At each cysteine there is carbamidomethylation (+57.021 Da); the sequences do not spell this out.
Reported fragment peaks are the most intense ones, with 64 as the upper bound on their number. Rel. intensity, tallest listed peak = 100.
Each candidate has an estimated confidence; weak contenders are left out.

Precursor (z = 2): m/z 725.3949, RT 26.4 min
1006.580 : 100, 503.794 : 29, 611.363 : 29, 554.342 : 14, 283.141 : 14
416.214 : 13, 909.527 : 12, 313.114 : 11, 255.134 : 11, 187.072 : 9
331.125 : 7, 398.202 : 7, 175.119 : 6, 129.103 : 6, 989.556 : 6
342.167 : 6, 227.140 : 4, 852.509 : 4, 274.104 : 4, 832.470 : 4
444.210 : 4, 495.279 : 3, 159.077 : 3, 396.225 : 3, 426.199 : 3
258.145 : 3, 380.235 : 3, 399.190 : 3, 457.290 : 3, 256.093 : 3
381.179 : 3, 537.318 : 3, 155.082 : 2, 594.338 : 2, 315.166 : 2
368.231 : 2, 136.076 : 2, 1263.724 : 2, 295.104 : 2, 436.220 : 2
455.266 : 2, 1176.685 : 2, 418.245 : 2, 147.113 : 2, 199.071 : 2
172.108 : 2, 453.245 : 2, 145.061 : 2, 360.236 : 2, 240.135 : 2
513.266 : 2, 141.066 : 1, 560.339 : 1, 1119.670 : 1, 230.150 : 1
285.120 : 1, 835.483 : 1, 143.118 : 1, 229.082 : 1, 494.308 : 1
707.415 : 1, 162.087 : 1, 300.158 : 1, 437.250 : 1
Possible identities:
- GESGLPGQLGPPGKR 99%
Elemental formula: C62H104N20O20
Bonds covered: 11 of 14
Assignments:
1006.580 : 100 (y10), 503.794 : 29 (y10²⁺), 611.363 : 29 (y6), 554.342 : 14 (y5), 283.141 : 14 (int(PGQ))
416.214 : 13 (a5), 909.527 : 12 (y9), 313.114 : 11 (b4-H2O), 255.134 : 11 (?), 187.072 : 9 (b2)
331.125 : 7 (b4), 398.202 : 7 (?), 175.119 : 6 (y1), 129.103 : 6 (?), 989.556 : 6 (y10-NH3)
342.167 : 6 (?), 227.140 : 4 (?), 852.509 : 4 (y8), 274.104 : 4 (b3), 832.470 : 4 (?)
444.210 : 4 (b5), 495.279 : 3 (y10-NH3²⁺), 159.077 : 3 (a2), 396.225 : 3 (int(LPGQ)), 426.199 : 3 (b5-H2O)
258.145 : 3 (int(SGL)), 380.235 : 3 (?), 399.190 : 3 (?), 457.290 : 3 (y4), 256.093 : 3 (b3-H2O)
381.179 : 3 (?), 537.318 : 3 (y5-NH3), 155.082 : 2 (int(PG)), 594.338 : 2 (y6-NH3), 315.166 : 2 (?)
368.231 : 2 (?), 136.076 : 2 (?), 1263.724 : 2 (y13), 295.104 : 2 (?), 436.220 : 2 (?)
455.266 : 2 (y9²⁺), 1176.685 : 2 (y12), 418.245 : 2 (y8-NH3²⁺), 147.113 : 2 (?), 199.071 : 2 (?)
172.108 : 2 (?), 453.245 : 2 (int(PGQLG)), 145.061 : 2 (int(SG)), 360.236 : 2 (y3), 240.135 : 2 (int(SGL-H2O))
513.266 : 2 (?), 141.066 : 1 (?), 560.339 : 1 (y11²⁺), 1119.670 : 1 (y11), 230.150 : 1 (?)
285.120 : 1 (?), 835.483 : 1 (y8-NH3), 143.118 : 1 (?), 229.082 : 1 (?), 494.308 : 1 (?)
707.415 : 1 (y7-NH3), 162.087 : 1 (?), 300.158 : 1 (?), 437.250 : 1 (?)

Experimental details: Sample conditions: run type: standard. Fragmentation by HCD. The peptides are synthetic standards.